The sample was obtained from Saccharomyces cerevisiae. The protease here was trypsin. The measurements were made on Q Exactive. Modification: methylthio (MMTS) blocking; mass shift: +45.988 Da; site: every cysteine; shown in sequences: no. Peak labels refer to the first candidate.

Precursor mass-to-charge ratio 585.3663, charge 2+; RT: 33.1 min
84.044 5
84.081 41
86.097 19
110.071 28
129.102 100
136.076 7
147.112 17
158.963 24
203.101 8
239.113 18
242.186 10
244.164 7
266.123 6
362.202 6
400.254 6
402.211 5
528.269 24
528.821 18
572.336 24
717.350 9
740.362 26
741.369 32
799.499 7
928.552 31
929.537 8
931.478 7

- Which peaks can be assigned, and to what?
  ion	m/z
immonium E-H2O	84.044
immonium K-NH3	84.081
immonium L/I	86.097
y1-H2O	129.102
y1	147.112
b2	242.186
y3	362.202
y7++	400.254
y9++	528.821
y5	572.336
y7	799.499

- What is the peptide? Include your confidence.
    IKEVKPISQK (confidence 99%)

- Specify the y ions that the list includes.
  y1, y3, y5, y7 and y9.

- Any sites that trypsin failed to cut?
  1, after K2.

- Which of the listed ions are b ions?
  b2.

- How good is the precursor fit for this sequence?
  theoretical_mz=585.3663; error=+0.1 ppm.